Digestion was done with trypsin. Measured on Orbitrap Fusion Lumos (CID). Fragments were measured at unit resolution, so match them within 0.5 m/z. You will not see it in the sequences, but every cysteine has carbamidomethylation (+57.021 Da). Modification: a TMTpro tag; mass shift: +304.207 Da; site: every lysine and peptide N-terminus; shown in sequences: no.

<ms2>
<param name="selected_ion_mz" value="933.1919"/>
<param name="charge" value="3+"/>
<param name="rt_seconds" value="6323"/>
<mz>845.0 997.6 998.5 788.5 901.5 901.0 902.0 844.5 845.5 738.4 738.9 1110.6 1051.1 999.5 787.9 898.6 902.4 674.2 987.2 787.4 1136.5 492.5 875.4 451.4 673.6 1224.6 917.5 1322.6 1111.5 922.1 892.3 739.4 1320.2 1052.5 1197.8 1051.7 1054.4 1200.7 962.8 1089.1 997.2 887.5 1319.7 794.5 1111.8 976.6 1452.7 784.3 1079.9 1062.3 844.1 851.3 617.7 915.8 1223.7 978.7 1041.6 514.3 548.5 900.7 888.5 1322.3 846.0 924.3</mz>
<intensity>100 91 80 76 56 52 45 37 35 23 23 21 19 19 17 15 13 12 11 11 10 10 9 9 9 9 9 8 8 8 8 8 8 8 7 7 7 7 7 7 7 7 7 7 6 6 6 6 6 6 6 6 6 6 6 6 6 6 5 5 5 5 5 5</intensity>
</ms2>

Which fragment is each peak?
492.5 → b3²⁺
514.3 → y4
674.2 → b6²⁺
738.4 → b7²⁺
787.4 → y7
787.9 → b8²⁺
844.5 → b9²⁺
900.7 → y8
901.5 → b10²⁺
997.6 → y9
1110.6 → y10
1111.5 → y10+i
1223.7 → y11
1322.6 → y12

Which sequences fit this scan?
1. MKDSYIEVLLPLGSEPELR (99%)

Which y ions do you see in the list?
y4, y7, y8, y9, y10, y11 and y12.

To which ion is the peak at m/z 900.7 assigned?
You are looking at y8 at m/z 900.7, which corresponds to the last 8 residues (LGSEPELR), charge 1+.

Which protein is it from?
Acyl-coenzyme A thioesterase 9, mitochondrial (ACOT9, Q9Y305), residues 83 to 101.

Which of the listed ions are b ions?
b3, b6, b7, b8, b9 and b10.